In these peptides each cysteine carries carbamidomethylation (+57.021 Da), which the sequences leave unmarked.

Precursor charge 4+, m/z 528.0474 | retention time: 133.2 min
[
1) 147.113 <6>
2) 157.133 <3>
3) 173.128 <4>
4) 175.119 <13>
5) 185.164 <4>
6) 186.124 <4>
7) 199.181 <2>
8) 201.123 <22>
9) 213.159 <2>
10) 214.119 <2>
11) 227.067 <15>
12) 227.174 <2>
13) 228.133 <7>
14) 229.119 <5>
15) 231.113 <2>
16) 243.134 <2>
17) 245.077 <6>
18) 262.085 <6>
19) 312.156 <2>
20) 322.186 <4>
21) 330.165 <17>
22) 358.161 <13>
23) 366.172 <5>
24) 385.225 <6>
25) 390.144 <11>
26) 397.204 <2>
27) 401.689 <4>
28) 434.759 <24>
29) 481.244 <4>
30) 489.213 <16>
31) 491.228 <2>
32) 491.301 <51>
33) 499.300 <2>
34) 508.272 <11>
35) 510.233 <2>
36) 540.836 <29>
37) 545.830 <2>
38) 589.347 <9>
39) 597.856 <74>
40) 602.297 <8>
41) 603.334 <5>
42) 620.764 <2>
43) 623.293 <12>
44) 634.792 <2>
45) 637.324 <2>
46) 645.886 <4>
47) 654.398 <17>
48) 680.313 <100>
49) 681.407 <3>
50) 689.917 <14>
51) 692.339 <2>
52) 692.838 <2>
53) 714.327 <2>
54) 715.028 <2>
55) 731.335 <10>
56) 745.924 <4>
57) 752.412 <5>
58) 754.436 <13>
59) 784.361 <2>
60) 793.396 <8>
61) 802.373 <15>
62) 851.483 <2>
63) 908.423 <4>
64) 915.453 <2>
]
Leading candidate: TCQVLEALNVLVNRPNIR
Match confidence: 0.99
Molecular formula: C90H157N29O27S
Error: +3.8 ppm
Organism: Homo sapiens
Neutral mass: 2108.160 Da
Order taken from the database: T1-C2, N13-R14, P15-I17
Identified fragments: 597.856: y10++; 491.301: y8++; 540.836: y9++; 434.759: y7++; 654.398: y11++; 489.213: b4; 802.373: b7; 689.917: y12++; 175.119: y1; 754.436: y13++; 390.144: b3; 731.335: b6; 589.347: y10-NH3++; 602.297: b5; 228.133: internal-QV; 385.225: y6++; 262.085: b2; 752.412: y6-NH3; 186.124: internal-NV-CO; 745.924: y13-NH3++; 645.886: y11-NH3++; 185.164: internal-VL-CO; 681.407: y12-NH3++; 784.361: b7-H2O; 499.300: y4; 213.159: internal-VL; 243.134: internal-LE; 915.453: b8; 214.119: internal-NV; 851.483: y7-NH3

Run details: This sample is of Homo sapiens origin. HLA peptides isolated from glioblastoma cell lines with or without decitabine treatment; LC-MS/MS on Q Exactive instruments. Experimental condition: material: glioblastoma cell line cells. How were the ions fragmented? By HCD.